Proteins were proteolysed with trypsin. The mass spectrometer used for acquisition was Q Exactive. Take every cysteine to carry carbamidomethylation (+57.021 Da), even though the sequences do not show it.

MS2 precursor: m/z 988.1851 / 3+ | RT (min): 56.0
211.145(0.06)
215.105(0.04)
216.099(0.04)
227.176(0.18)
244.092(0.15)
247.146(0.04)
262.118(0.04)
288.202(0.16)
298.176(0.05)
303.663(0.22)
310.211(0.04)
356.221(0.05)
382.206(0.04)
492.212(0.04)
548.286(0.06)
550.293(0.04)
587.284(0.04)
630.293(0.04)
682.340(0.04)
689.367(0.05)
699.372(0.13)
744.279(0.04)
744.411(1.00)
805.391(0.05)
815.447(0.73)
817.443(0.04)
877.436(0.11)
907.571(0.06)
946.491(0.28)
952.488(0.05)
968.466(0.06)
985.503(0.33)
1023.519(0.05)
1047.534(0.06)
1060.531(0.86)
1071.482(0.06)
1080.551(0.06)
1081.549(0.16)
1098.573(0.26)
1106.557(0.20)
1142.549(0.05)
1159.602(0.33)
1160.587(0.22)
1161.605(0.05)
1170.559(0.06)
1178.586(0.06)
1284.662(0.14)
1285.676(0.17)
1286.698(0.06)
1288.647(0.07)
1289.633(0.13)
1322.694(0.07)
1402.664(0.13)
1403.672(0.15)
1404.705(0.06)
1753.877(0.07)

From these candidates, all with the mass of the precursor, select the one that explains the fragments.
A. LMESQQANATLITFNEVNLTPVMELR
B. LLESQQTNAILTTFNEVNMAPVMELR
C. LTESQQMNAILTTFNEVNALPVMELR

Select B (LLESQQTNAILTTFNEVNMAPVMELR). Totals of matched b and y ions: 3 for A, 14 for B and 3 for C.

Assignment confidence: 0.90
Peak identities:
ion	m/z
internal-SQ	216.099
b2	227.176
internal-NE	244.092
internal-FN	262.118
y2	288.202
b3	356.221
internal-TFNE	492.212
y4	548.286
b6-NH3	682.340
b6	699.372
y6	744.411
y7	815.447
y8	946.491
b9-NH3	968.466
b9	985.503
y9	1060.531
b10-NH3	1081.549
b10	1098.573
y10	1159.602
y11	1288.647
y12	1402.664
y12 13C	1403.672